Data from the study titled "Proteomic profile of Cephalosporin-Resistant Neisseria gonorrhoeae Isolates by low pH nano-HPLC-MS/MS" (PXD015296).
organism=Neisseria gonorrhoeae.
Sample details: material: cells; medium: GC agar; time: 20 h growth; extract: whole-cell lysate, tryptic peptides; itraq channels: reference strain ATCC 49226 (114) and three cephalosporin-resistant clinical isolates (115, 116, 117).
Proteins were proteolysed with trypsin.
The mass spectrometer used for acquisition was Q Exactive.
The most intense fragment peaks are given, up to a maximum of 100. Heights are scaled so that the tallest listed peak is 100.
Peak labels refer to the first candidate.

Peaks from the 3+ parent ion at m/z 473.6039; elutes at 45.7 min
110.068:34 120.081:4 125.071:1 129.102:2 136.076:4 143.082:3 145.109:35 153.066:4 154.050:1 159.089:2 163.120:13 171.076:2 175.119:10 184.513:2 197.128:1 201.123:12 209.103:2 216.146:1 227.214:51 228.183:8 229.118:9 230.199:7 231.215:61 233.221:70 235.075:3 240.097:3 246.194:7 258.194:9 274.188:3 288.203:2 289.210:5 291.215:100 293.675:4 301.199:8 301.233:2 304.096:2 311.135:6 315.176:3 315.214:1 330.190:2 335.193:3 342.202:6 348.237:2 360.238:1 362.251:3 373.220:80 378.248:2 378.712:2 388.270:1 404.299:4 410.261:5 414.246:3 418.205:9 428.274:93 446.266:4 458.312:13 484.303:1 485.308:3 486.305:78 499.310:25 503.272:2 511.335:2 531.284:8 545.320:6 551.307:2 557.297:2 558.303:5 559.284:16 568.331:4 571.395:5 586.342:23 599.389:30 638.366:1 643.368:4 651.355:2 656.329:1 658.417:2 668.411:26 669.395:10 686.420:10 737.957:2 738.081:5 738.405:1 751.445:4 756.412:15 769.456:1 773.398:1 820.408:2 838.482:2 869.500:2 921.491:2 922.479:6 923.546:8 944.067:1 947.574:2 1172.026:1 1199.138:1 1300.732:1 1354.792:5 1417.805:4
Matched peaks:
145.109: whole tag
201.123: internal LS
209.103: internal AH
229.118: internal DL
230.199: a1
235.075: internal SM[Oxidation]
258.194: b1
274.188: y1-NH3
291.215: y1
293.675: y4++
342.202: internal DLL
373.220: b2
410.261: y2-H2O
428.274: y2
458.312: a3
486.305: b3
499.310: y3
568.331: y4-H2O
571.395: a4
586.342: y4
599.389: b4
668.411: b5-H2O
686.420: b5
756.412: y6-CH4SO
769.456: b6-CH4SO
820.408: y6
869.500: y7-CH4SO
Putative IDs:
1. [iTRAQ4plex]-IDLLSM[Oxidation]SAHK[iTRAQ4plex]	very high
PTMs: an iTRAQ 4-plex tag on the N-terminus, oxidation on M6 and an iTRAQ 4-plex tag on K10
Formula: C56[13C]6H107N15[15N]2O18S
Backbone bonds with an ion: 9 of 9
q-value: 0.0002
Source protein: Cysteine desulfurase IscS (iscS, Q5F8X4)
Taxon: Neisseria gonorrhoeae
Neutral mass: 1417.790 Da
Stretches of unproven order: none